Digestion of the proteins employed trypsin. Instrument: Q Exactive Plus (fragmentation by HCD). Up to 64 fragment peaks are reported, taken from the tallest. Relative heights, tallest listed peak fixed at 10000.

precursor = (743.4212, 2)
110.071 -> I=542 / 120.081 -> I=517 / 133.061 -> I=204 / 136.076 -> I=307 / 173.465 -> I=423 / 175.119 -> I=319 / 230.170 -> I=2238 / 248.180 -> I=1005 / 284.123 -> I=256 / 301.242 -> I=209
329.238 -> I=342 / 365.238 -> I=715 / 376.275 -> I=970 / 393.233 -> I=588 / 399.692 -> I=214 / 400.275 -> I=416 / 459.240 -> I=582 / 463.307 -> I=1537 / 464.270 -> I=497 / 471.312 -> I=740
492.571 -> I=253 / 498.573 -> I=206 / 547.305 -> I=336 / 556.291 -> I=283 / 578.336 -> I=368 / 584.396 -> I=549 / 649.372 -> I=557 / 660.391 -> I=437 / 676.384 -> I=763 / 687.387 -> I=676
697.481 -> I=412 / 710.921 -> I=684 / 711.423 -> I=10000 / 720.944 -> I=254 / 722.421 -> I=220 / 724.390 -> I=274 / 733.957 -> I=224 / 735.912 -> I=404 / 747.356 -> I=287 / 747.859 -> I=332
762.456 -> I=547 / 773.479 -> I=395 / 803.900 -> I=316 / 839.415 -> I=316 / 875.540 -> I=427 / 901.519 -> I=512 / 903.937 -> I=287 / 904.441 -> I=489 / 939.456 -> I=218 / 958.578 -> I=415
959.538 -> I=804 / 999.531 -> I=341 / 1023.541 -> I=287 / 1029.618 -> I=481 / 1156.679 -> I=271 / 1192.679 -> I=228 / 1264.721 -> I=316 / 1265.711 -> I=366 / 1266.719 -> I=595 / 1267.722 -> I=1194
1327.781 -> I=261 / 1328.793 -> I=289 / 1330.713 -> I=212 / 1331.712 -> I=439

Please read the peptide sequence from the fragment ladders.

A precursor at m/z 743.4212 with charge 2+ means a neutral mass of 1484.828 Da.

The y ions, taken from the C-terminus, build up from water plus a proton (19.018):
y1 376.275: +357.257 = K(+229.16)
y2 463.307: +87.032 = S
y3 578.336: +115.029 = D
y4 649.372: +71.036 = A
y5 762.456: +113.084 = L/I
y6 875.540: +113.084 = L/I
Subtract the last y ion from the whole peptide (MH+): 610.30 = a gap, left open

b series | from N-terminus | start H+ (1.007):
b1 393.233: +392.226 = Y with the terminal +229.16
b2 464.270: +71.037 = A
b4 724.390: +260.120 = a gap that may be L/I + M(+15.99), or P + Y (this step gives no order)
b? 1023.541: +299.151 = a gap that may be L/I + W (this step gives no order)
From the last b ion to the whole peptide (MH+, less water): 444.28 = a gap that may be K(+229.16) + S (this step gives no order)

b 464.270 plus y 875.540 differs from the neutral mass plus two protons by 147.03 = M(+15.99)

[TMT6plex]-YAM[Oxidation]LLADSK[TMT6plex] matches; calculated mass 1484.831 Da. The ladders do not distinguish L from I.

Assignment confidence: 99%
Interpreted peaks: 711.423 [precursor-64^2], 230.170 [whole tag], 463.307 [y2], 376.275 [y1], 959.538 [b7-64], 365.238 [a1], 393.233 [b1], 649.372 [y4], 762.456 [y5], 464.270 [b2], 1029.618 [y8-64], 660.391 [b4-64], 875.540 [y6], 958.578 [y7-64], 773.479 [b5-64], 578.336 [y3], 547.305 [y8^2], 136.076 [Y immonium], 1023.541 [b7], 724.390 [b4]